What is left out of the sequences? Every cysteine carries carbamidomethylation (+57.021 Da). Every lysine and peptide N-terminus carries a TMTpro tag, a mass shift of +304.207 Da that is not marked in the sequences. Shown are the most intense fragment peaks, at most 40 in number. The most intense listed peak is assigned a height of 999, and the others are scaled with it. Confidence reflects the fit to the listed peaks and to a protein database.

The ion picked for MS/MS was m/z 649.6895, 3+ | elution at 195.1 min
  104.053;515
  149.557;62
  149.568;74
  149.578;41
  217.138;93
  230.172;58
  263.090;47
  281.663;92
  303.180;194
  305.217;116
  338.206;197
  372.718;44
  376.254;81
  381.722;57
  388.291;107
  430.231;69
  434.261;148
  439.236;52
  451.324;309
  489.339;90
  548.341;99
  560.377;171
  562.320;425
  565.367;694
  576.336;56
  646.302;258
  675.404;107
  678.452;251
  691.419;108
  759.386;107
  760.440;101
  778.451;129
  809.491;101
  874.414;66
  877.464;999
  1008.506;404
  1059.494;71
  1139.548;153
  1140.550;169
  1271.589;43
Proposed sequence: EQLSDMM(+15.99)ILDK (prob. 0.85)
Modified residues: oxidation on M7 | Molecular formula: C71[13C]14H145N15[15N]4O27S2 | Monoisotopic mass: 1946.0350 Da | Explained intensity: 45% | Backbone bonds with an ion: 6 of 10 | Source protein: IQ motif containing GTPase activating protein 3 (Iqgap3, F8VQ29) | Residues: 929-939
Assigned peaks:
451.324 → y1
434.261 → b1
562.320 → b2
675.404 → b3
877.464 → b5
1008.506 → b6
548.341 → y2-H2O
104.053 → imm. M
305.217 → intact tag
Probable co-eluting peptide: AIAMSLGQDIPMDQR/3 at m/z 650.68, with y2 303.180, b2 489.339, b3 560.377, y5 646.302, b4 691.419, y6 759.386, b5 778.451, y7 874.414, y9 1059.494

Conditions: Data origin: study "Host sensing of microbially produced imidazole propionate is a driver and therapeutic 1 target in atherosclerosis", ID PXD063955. Sample organism: Mus musculus. Digestion enzyme: trypsin. Run on Orbitrap Fusion, fragmented with HCD.